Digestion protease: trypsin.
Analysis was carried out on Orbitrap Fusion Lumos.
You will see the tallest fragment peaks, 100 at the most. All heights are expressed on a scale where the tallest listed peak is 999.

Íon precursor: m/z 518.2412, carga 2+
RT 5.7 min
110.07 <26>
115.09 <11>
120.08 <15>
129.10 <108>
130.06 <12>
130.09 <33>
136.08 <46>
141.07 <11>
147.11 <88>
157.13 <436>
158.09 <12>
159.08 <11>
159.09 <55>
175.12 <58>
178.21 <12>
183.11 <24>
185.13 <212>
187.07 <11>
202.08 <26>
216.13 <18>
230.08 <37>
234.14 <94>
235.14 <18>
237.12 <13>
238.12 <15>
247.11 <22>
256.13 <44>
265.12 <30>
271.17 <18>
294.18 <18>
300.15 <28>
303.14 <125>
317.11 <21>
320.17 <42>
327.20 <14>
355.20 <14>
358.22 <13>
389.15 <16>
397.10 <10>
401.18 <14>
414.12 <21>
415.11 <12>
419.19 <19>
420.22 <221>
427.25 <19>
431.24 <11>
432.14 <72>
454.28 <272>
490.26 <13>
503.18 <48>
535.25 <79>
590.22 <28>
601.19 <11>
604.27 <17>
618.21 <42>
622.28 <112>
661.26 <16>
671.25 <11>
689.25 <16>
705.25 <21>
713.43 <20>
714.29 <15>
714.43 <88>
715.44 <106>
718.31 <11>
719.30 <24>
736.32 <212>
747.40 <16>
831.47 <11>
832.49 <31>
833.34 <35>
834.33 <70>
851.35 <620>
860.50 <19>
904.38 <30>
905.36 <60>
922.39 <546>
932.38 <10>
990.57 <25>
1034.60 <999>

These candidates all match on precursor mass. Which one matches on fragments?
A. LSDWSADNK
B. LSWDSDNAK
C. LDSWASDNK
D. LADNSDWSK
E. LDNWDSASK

LADNSDWSK, option D. Count the b and y ions that match: 2 for A, 2 for B, 2 for C, 10 for D and 3 for E.

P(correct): 0.99
What each peak is: 129.10 is y1-H2O+, 130.09 is y1-NH3+, 147.11 is y1+, 157.13 is a2+, 159.08 is AD-CO internal, 159.09 is W immonium, 185.13 is b2+, 187.07 is AD internal, 202.08 is NS internal, 216.13 is y2-H2O+, 230.08 is DN internal, 234.14 is y2+, 300.15 is b3+, 317.11 is DNS internal, 389.15 is SDW internal, 420.22 is y3+, 432.14 is DNSD internal, 535.25 is y4+, 604.27 is y5-H2O+, 622.28 is y5+, 718.31 is y6-H2O+, 719.30 is y6-NH3+, 736.32 is y6+, 833.34 is y7-H2O+, 834.33 is y7-NH3+, 851.35 is y7+, 904.38 is y8-H2O+, 905.36 is y8-NH3+, 922.39 is y8+